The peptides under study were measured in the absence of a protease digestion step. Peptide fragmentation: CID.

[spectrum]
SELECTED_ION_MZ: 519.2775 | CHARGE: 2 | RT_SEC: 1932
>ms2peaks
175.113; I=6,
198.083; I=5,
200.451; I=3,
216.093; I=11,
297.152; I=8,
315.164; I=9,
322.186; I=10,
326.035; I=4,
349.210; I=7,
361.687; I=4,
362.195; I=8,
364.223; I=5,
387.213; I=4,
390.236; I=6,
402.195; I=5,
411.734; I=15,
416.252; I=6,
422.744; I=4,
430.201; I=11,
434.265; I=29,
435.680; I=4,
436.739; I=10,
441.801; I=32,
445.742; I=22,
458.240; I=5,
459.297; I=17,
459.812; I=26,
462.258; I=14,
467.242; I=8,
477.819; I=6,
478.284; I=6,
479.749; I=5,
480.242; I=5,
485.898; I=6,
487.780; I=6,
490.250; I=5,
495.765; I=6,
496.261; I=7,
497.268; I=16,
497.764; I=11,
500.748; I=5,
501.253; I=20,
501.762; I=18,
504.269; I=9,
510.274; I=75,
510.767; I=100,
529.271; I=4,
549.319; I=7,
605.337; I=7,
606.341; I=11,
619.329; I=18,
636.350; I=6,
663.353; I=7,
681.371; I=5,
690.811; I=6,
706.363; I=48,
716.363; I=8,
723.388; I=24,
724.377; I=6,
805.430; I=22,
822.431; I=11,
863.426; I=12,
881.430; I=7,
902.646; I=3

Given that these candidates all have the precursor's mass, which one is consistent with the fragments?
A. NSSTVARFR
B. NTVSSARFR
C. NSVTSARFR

B, sequence NTVSSARFR.

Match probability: 0.99
Fragment assignments:
ion	m/z
y2	322.186
y3	478.284
y4	549.319
y5	636.350
y6	723.388
y6^2+	362.195
y7^2+	411.734
y8^2+	462.258
b2	216.093
b3	315.164
b4	402.195
b7	716.363
b8	863.426
y5-17	619.329
y6-17	706.363
y7-17	805.430
b2-18	198.083
b3-18	297.152
p-18^2+	510.274
p-17^2+	510.767